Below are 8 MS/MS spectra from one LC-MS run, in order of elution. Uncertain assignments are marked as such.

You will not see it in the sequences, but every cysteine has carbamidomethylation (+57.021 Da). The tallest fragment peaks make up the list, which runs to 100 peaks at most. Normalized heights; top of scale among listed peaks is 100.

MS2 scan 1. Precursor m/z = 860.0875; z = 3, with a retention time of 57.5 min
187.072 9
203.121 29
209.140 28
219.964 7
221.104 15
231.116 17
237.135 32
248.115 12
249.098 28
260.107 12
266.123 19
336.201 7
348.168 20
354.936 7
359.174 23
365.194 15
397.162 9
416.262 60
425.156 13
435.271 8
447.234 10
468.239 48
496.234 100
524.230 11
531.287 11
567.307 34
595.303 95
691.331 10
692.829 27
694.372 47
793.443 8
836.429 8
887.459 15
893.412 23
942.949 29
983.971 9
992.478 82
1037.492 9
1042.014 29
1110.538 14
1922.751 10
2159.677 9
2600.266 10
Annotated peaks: 416.262 (y3) | 531.287 (y4) | 887.459 (y7) | 692.829 (y12 2+) | 893.412 (y16 2+) | 942.949 (y17 2+) | 992.478 (y18 2+) | 1042.014 (y19 2+) | 1110.538 (y20 2+) | 231.116 (b2) | 359.174 (b3) | 496.234 (b4) | 595.303 (b5) | 694.372 (b6) | 793.443 (b7) | 983.971 (y18-NH3 2+) | 203.121 (a2) | 468.239 (a4) | 567.307 (a5) | 187.072 (int AD) | 209.140 (int HV-CO) | 237.135 (int HV) | 260.107 (int MQ) | 266.123 (int QH) | 336.201 (int HVV) | 365.194 (int QHV) | 397.162 (int MQH) | 435.271 (int HVVV)
Sequences that fit:
1. VMQHVVVTNADGSHTDRAEDLQR: 0.90
Molecular formula: C105H172N36O38S; Precursor error: +2.0 ppm

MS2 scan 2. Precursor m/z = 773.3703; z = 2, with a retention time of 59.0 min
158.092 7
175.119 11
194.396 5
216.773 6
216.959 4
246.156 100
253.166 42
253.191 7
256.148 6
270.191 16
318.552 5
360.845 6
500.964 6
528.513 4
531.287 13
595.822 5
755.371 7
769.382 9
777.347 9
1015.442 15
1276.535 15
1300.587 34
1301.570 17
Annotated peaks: 175.119 (y1) | 246.156 (y2) | 531.287 (y5) | 777.347 (y7) | 1276.535 (y12) | 270.191 (b2) | 769.382 (b7) | 1015.442 (b9) | 1300.587 (b12) | 158.092 (y1-NH3) | 253.166 (b2-NH3)
Sequences that fit:
1. IRPASEDMDAVDAR: 0.90
Molecular formula: C62H104N20O24S; Precursor error: +0.5 ppm

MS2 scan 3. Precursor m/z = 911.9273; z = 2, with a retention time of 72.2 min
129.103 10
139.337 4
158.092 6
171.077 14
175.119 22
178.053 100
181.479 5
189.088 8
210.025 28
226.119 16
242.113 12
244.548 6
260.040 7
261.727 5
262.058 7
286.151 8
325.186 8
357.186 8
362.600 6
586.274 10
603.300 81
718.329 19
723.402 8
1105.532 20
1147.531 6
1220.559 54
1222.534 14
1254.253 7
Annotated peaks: 175.119 (y1) | 603.300 (y5) | 718.329 (y6) | 189.088 (b2) | 1105.532 (b11) | 1220.559 (b12) | 158.092 (y1-NH3) | 286.151 (y3-NH3) | 586.274 (y5-NH3) | 1222.534 (y10-NH3) | 171.077 (b2-H2O) | 242.113 (b3-H2O) | 226.119 (int APG) | 325.186 (int PGAV)
Sequences that fit:
1. STAPGAVYSRDDWNAGR: 0.90
Molecular formula: C77H115N25O27; Precursor error: +0.3 ppm

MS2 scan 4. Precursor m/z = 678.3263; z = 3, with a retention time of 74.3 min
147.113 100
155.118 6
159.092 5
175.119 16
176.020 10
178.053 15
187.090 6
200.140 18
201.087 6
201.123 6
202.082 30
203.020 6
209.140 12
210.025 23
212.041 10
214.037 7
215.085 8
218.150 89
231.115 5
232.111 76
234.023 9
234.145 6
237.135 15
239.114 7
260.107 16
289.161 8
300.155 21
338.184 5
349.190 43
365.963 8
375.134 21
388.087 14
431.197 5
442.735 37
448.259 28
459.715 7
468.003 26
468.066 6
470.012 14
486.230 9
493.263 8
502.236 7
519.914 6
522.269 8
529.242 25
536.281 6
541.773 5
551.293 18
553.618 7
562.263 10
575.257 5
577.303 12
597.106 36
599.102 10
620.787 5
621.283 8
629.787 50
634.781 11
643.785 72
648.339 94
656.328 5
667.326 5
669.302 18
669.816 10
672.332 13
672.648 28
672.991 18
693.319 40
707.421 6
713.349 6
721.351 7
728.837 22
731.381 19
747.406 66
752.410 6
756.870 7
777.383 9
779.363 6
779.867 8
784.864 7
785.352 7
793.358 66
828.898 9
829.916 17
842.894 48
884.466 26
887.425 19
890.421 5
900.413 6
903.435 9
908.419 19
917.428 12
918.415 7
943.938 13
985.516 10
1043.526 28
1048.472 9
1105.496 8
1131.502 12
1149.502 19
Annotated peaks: 147.113 (y1) | 218.150 (y2) | 349.190 (y3) | 448.259 (y4) | 577.303 (y5) | 648.339 (y6) | 747.406 (y7) | 884.466 (y8) | 442.735 (y8 2+) | 985.516 (y9) | 493.263 (y9 2+) | 829.916 (y14 2+) | 553.618 (y14 3+) | 887.425 (y15 2+) | 260.107 (b2) | 375.134 (b3) | 1149.502 (b9) | 575.257 (b9 2+) | 643.785 (b10 2+) | 693.319 (b11 2+) | 728.837 (b12 2+) | 793.358 (b13 2+) | 842.894 (b14 2+) | 908.419 (b15 2+) | 943.938 (b16 2+) | 200.140 (y2-H2O) | 201.123 (y2-NH3) | 756.870 (y13-H2O 2+) | 1131.502 (b9-H2O) | 634.781 (b10-H2O 2+) | 232.111 (a2) | 672.648 (prec-NH3 3+) | 201.087 (int AE) | 209.140 (int HV-CO) | 231.115 (int VM) | 237.135 (int HV) | 239.114 (int TH) | 300.155 (int VAE) | 338.184 (int THV) | 431.197 (int AEVM)
Sequences that fit:
1. CVDKREEMTHVAEVMAK: 0.99
Molecular formula: C83H141N25O28S3; Precursor error: +1.5 ppm

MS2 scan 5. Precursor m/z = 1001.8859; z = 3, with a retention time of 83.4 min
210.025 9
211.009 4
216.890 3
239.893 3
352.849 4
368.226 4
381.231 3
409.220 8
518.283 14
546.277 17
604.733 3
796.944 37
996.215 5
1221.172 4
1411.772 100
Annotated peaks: 1411.772 (y12) | 409.220 (b4) | 546.277 (b5) | 796.944 (b14 2+) | 368.226 (y3-NH3) | 1221.172 (y21-NH3 2+) | 518.283 (a5) | 996.215 (prec-NH3 3+)
Sequences that fit:
1. AVTHHPVVQRPVRDPPQTLYNVNPIR: 0.60

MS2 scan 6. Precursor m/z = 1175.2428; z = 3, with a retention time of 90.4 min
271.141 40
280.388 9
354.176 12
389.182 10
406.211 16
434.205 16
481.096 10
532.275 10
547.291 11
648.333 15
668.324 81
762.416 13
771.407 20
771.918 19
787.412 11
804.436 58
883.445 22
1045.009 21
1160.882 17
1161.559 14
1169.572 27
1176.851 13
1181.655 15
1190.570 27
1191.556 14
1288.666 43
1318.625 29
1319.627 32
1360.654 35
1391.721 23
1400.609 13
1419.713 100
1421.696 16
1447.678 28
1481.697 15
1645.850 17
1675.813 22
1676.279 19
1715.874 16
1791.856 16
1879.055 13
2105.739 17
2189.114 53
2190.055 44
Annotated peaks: 532.275 (y9 2+) | 668.324 (y13 2+) | 1360.654 (y29 2+) | 271.141 (b3) | 434.205 (b4) | 547.291 (b5) | 648.333 (b6) | 804.436 (b7) | 1288.666 (b13) | 1419.713 (b14) | 1715.874 (b18) | 883.445 (y8-NH3) | 1190.570 (y11-NH3) | 1318.625 (y13-NH3) | 1447.678 (y14-NH3) | 1791.856 (y18-NH3) | 787.412 (b7-NH3) | 406.211 (a4) | 1391.721 (a14) | 1169.572 (prec-NH3 3+) | 354.176 (int PGAAG) | 1319.627 (y13-NH3 iso1)
Sequences that fit:
1. AQAYLTRPSASAAMPGAAGSSLEGAGSYGGAQQQRR: 0.90
Molecular formula: C146H235N49O51S; Precursor error: +1.2 ppm

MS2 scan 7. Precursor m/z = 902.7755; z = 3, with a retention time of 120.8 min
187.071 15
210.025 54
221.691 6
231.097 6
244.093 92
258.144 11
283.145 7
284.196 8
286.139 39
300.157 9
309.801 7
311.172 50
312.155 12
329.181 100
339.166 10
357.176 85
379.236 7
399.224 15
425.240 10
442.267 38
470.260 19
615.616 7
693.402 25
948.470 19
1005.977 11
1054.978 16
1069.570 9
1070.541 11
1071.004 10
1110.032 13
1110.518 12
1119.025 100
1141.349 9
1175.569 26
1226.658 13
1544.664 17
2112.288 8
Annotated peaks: 693.402 (y6) | 1226.658 (y10) | 948.470 (y15 2+) | 1005.977 (y16 2+) | 1119.025 (y18 2+) | 1175.569 (y19 2+) | 187.071 (b2) | 244.093 (b3) | 357.176 (b4) | 470.260 (b5) | 1110.518 (y18-NH3 2+) | 339.166 (b4-H2O) | 329.181 (a4) | 442.267 (a5) | 284.196 (int GLL) | 286.139 (int DGL) | 399.224 (int DGLL)
Sequences that fit:
1. ADGLLPEDYVYEDRVYDRTAAFK: 0.90
Molecular formula: C122H180N30O40; Precursor error: +2.7 ppm

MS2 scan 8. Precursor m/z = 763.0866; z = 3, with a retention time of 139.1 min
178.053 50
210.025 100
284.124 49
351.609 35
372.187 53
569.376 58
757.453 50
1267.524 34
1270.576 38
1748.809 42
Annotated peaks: 569.376 (y5) | 757.453 (y7) | 372.187 (b4) | 284.124 (int PDA)
Sequences that fit:
1. GSNIVFFQLPDALQTSPALLR: 0.60

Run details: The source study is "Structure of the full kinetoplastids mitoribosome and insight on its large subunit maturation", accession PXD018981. Species listed for the study: Leishmania tarentolae and Trypanosoma cruzi cruzi. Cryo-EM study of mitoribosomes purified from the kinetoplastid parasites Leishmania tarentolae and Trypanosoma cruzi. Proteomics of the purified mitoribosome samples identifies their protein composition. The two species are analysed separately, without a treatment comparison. Digestion protease: trypsin. Spectra from Q Exactive, fragmentation method HCD.